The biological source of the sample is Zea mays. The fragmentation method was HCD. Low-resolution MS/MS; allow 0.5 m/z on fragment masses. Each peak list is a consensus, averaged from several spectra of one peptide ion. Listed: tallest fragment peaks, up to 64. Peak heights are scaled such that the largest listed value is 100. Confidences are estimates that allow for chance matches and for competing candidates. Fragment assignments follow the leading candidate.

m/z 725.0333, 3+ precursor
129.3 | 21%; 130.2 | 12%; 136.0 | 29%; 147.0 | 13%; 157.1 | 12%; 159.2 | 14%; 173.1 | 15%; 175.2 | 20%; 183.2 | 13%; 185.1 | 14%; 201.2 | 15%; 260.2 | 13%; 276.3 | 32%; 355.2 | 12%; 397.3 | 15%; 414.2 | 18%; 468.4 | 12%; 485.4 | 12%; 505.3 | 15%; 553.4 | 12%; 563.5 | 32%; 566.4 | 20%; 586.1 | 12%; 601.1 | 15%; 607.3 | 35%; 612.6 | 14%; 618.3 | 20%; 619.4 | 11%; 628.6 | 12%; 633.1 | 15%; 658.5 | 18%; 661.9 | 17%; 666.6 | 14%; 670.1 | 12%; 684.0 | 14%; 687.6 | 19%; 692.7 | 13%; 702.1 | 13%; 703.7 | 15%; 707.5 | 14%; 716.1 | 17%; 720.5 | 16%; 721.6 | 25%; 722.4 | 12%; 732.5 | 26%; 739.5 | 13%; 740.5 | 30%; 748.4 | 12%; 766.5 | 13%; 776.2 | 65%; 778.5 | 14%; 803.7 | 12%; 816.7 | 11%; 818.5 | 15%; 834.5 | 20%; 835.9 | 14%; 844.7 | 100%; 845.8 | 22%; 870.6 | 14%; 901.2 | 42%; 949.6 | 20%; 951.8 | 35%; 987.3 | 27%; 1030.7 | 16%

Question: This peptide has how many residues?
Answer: 20 residues long.

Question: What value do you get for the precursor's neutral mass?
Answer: 2172.078 Da, obtained as 3 × (m/z − 1.00728).

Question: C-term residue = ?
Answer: The residue is arginine (R).

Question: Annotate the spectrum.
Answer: 175.2 y1, 505.3 y4, 618.3 y5, 818.5 y7, 949.6 y8, 740.5 y13^2+, 776.2 y14^2+, 844.7 y15^2+, 563.5 y15^3+, 901.2 y16^2+, 951.8 y17^2+, 987.3 y18^2+, 1030.7 y19^2+, 201.2 b2, 778.5 b15^2+, 870.6 b17^2+, 183.2 b2-18, 355.2 b4-18, 468.4 b5-18, 173.1 a2

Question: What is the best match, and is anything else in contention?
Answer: LSATLHASGRDDMSILAMQR
ID confidence: 0.99

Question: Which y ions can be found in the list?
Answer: y1, y4, y5, y7, y8, y13, y14, y15, y16, y17, y18 and y19.

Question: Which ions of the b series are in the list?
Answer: b2, b15 and b17.

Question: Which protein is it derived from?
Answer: Polyamine oxidase 1 (MPAO1, O64411), residues 154 to 173.